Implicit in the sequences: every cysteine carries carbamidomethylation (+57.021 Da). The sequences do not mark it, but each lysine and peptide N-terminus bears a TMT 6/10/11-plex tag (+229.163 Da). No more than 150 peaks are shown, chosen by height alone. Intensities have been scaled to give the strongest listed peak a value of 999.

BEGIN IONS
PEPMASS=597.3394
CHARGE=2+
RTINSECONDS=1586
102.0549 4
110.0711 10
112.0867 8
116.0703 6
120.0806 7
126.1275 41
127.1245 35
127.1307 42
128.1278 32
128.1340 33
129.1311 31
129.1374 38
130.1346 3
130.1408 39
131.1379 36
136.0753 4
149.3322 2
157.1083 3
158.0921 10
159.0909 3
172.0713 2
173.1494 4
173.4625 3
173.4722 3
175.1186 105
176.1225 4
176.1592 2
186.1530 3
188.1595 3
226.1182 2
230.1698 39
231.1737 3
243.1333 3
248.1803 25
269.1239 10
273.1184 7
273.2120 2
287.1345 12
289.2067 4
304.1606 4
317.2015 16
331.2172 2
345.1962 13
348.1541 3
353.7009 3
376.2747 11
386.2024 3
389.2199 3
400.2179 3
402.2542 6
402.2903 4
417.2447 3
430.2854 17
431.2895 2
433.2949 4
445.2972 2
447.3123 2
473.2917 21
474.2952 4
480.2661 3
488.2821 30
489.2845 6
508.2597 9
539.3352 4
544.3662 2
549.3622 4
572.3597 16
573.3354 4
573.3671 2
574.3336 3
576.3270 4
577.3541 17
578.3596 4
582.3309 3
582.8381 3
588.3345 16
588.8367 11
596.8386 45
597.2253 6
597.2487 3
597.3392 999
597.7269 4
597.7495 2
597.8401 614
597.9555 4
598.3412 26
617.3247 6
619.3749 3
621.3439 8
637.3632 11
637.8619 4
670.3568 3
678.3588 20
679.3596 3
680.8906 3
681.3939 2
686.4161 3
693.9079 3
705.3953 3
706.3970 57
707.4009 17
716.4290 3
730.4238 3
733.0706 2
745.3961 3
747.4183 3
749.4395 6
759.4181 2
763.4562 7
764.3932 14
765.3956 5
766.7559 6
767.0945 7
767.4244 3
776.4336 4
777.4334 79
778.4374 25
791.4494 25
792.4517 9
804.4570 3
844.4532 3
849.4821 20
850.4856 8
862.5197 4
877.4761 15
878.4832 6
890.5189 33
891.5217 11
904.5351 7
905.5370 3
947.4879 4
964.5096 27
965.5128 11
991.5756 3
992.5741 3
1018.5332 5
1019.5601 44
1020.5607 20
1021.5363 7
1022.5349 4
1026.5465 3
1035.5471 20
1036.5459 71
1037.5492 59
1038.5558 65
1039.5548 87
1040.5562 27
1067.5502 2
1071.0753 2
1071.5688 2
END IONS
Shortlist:
1. SLFEAIER (secure, 99%)
Mods: only the fixed ones
Elemental formula: C51[13C]4H89N12[15N]O16
Calculated mass: 1192.6655 Da
Error: -1.0 ppm
Intensity explained: 75%
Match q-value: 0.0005
Protein: 4-hydroxyphenylpyruvate dioxygenase (CTHT_0002700, G0RZE7)
Position in protein: 388-395
Species: Chaetomium thermophilum
Order not shown by the fragments: none
Interpreted peaks: 102.0549 -> immonium E, 112.0867 -> immonium R-NH3, 120.0806 -> immonium F, 126.1275 -> reporter, 127.1245 -> reporter, 127.1307 -> reporter, 128.1278 -> reporter, 128.1340 -> reporter, 129.1311 -> reporter, 129.1374 -> reporter, 130.1346 -> reporter, 130.1408 -> reporter, 131.1379 -> reporter, 157.1083 -> y1-H2O, 158.0921 -> y1-NH3, 175.1186 -> y1, 176.1225 -> y1 M+1, 230.1698 -> tag ion, 231.1737 -> tag ion M+1, 243.1333 -> IE internal, 287.1345 -> y2-NH3, 289.2067 -> a1, 304.1606 -> y2, 317.2015 -> b1, 348.1541 -> FEA internal, 400.2179 -> y3-NH3, 402.2903 -> a2, 417.2447 -> y3, 430.2854 -> b2, 431.2895 -> b2 M+1, 488.2821 -> y4, 489.2845 -> y4 M+1, 549.3622 -> a3, 577.3541 -> b3, 578.3596 -> b3 M+1, 588.3345 -> precursor-H2O²⁺, 588.8367 -> precursor-H2O²⁺ M+1, 597.3392 -> precursor²⁺, 597.8401 -> precursor²⁺ M+1, 598.3412 -> precursor²⁺ M+2, 617.3247 -> y5, 706.3970 -> b4, 707.4009 -> b4 M+1, 749.4395 -> a5, 759.4181 -> b5-H2O, 764.3932 -> y6, 765.3956 -> y6 M+1, 777.4334 -> b5, 778.4374 -> b5 M+1, 862.5197 -> a6, 877.4761 -> y7, 878.4832 -> y7 M+1, 890.5189 -> b6, 891.5217 -> b6 M+1, 1019.5601 -> b7, 1020.5607 -> b7 M+1

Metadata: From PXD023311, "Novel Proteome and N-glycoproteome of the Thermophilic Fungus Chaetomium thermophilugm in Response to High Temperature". Biological source: Thermochaetoides thermophila. Enzyme: trypsin. Setup: Q Exactive Plus, HCD.